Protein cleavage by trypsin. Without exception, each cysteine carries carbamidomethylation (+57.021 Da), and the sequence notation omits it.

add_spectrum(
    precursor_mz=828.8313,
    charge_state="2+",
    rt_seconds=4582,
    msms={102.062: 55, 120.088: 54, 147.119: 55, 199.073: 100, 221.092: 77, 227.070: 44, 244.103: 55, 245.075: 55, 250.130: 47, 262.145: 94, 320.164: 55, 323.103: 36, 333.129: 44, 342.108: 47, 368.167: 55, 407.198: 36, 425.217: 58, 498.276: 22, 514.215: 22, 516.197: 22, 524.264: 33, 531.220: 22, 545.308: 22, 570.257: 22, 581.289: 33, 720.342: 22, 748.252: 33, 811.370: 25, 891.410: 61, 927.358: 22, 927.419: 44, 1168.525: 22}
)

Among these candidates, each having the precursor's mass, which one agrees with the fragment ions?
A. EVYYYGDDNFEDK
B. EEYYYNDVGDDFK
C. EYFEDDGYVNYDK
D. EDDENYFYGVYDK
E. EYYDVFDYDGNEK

Candidate D. The number of matched b and y ions is 1 for A, 0 for B, 2 for C, 7 for D and 0 for E.

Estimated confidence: confident
What each peak is:
227.070,b2-H2O
245.075,b2
262.145,y2
320.164,internal-YGV
407.198,y3-H2O
425.217,y3
524.264,y4
531.220,internal-YFYG
581.289,y5
748.252,b6-H2O
891.410,y7
1168.525,y9